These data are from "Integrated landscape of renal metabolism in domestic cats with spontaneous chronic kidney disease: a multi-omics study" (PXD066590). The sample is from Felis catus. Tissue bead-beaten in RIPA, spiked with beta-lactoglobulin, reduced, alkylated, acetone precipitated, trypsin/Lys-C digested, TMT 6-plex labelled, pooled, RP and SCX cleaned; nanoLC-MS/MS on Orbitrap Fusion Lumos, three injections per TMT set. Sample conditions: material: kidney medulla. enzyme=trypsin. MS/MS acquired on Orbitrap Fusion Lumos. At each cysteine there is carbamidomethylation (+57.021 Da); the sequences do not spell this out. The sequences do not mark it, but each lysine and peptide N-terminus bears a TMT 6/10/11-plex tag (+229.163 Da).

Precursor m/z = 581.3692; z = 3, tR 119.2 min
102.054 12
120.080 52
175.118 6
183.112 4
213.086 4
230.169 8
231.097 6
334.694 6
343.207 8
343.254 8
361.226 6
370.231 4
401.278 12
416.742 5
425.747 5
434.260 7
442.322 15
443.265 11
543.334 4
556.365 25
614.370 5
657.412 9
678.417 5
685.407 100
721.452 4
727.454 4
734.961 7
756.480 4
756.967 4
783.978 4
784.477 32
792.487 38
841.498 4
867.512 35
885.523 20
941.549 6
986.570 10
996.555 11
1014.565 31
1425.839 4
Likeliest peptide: ALEALVDKGLVR
Probability: 90%
Next best: n/a
Modifications: only the fixed ones
Calculated monoisotopic mass: 1741.0867 Da
Matched intensity: 13%
Protein's organism: Felis catus
Neutral mass: 1741.086 Da
Peak labels:
102.054 12 imm. E
120.080 52 none
175.118 6 y1
183.112 4 none
213.086 4 none
230.169 8 intact tag
231.097 6 none
334.694 6 none
343.207 8 none
343.254 8 none
361.226 6 none
370.231 4 none
401.278 12 y5^2
416.742 5 none
425.747 5 none
434.260 7 none
442.322 15 none
443.265 11 none
543.334 4 b3
556.365 25 none
614.370 5 b4
657.412 9 none
678.417 5 b9^2
685.407 100 none
721.452 4 y11^2
727.454 4 b5
734.961 7 b10^2
756.480 4 none
756.967 4 none
783.978 4 none
784.477 32 none
792.487 38 none
841.498 4 none
867.512 35 none
885.523 20 none
941.549 6 b7
986.570 10 none
996.555 11 none
1014.565 31 none
1425.839 4 none